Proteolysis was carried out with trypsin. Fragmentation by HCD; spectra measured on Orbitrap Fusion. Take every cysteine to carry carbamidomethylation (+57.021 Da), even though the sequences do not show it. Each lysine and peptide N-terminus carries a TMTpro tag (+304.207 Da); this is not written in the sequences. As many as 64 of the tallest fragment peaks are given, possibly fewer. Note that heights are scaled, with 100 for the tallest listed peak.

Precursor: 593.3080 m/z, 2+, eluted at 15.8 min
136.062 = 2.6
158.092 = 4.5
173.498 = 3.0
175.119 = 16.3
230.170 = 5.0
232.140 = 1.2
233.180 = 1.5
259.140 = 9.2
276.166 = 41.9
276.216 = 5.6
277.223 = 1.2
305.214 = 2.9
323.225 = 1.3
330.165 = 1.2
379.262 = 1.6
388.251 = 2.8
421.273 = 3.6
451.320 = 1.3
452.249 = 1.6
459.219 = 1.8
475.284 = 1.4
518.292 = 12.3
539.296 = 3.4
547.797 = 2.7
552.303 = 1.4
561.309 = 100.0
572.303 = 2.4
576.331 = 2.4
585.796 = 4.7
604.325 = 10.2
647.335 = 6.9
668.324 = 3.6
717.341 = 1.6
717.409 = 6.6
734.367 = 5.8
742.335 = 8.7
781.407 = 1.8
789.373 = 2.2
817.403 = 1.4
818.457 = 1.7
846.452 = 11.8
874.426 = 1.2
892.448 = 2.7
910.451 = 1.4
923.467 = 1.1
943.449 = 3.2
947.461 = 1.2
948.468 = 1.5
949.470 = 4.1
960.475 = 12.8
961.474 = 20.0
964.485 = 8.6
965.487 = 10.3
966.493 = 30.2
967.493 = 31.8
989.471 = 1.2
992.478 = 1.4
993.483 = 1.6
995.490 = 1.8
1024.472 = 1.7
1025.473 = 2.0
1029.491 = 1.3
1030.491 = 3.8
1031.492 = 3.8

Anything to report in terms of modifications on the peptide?
Yes. The peptide carries the following: oxidation on M1.

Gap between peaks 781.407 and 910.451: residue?
Taking the difference yields 129.044, in agreement with glutamate (E), residue mass 129.043.

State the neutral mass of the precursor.
1184.601 Da, the result of (m/z minus 1.00728) times 2.

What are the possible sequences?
{"M(ox)SELETR": "confident, 99%"}

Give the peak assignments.
561.31  precursor-CH4SO^2
276.17  y2
175.12  y1
518.29  y4
846.45  b5-CH4SO
604.33  b3-CH4SO
259.14  y2-NH3
647.34  y5
717.41  b4-CH4SO
734.37  y6
158.09  y1-NH3
668.32  b3
305.21  cleaved tag
892.45  b5-H2O
781.41  b4
452.25  b1
993.48  b6-H2O
717.34  y6-NH3
910.45  b5
475.28  b2-CH4SO
330.17  int. SEL